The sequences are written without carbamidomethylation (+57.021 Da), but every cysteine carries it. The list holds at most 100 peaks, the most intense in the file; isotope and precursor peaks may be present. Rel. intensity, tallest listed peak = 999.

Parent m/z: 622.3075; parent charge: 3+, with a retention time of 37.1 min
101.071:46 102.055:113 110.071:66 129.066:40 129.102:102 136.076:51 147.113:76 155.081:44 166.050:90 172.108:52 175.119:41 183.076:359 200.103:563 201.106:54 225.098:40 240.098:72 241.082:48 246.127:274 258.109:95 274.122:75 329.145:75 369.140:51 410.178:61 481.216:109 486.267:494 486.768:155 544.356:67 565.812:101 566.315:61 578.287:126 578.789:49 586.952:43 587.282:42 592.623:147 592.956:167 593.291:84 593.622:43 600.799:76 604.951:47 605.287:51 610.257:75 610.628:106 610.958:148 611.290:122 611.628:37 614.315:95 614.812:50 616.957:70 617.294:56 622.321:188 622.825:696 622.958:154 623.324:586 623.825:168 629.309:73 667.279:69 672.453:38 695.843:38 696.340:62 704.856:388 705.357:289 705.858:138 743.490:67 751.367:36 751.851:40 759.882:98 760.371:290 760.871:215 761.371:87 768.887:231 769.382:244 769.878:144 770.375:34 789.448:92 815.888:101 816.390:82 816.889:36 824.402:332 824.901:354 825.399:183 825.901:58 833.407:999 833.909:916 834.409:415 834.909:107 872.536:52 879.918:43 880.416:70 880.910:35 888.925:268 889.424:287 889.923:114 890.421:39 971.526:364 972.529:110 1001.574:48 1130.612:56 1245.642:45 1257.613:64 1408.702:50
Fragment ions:
- Q immonium, 101.071
- E immonium, 102.055
- y1-H2O, 129.102
- Y immonium, 136.076
- y1, 147.113
- a2, 172.108
- b2-NH3, 183.076
- b2, 200.103
- b2 isotope, 201.106
- int(QE-H2O), 240.098
- int(QE), 258.109
- b3, 329.145
- y4, 544.356
- y9(2+), 565.812
- y9(2+) isotope, 566.315
- y10-H2O(2+), 614.315
- y10-H2O(2+) isotope, 614.812
- y5, 672.453
- y11-NH3(2+), 696.340
- y11(2+), 704.856
- y11(2+) isotope, 705.357
- y11(2+) 2nd isotope, 705.858
- y6, 743.490
- y12-H2O(2+), 759.882
- y12-NH3(2+), 760.371
- y12-NH3(2+) isotope, 760.871
- y12-NH3(2+) 2nd isotope, 761.371
- y12(2+), 768.887
- y12(2+) isotope, 769.382
- y12(2+) 2nd isotope, 769.878
- y12(2+) 3rd isotope, 770.375
- y13-H2O(2+), 824.402
- y13-H2O(2+) isotope, 824.901
- y13-H2O(2+) 2nd isotope, 825.399
- y13-H2O(2+) 3rd isotope, 825.901
- y13(2+), 833.407
- y13(2+) isotope, 833.909
- y13(2+) 2nd isotope, 834.409
- y13(2+) 3rd isotope, 834.909
- y7, 872.536
- y14-NH3(2+), 888.925
- y14-NH3(2+) isotope, 889.424
- y14-NH3(2+) 2nd isotope, 889.923
- y14-NH3(2+) 3rd isotope, 890.421
- y8, 1001.574
- y9, 1130.612
- y10, 1245.642
- y11, 1408.702
Best match: AQEQYDEEEAKRLQK (confidence 99%)
Modified residues: none | Formula: C78H125N23O30 | Monoisotopic mass: 1863.8963 Da | Backbone bonds with an ion: 11 of 14 | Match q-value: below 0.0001 | Precursor neutral mass: 1863.901 Da | Stretches of unproven order: A1-Q2, R12-Q14

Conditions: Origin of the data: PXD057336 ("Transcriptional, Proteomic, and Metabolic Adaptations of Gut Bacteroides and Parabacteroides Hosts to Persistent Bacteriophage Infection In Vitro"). The proteins were cleaved with trypsin. Instrument: Orbitrap Exploris 480 (fragmentation by HCD).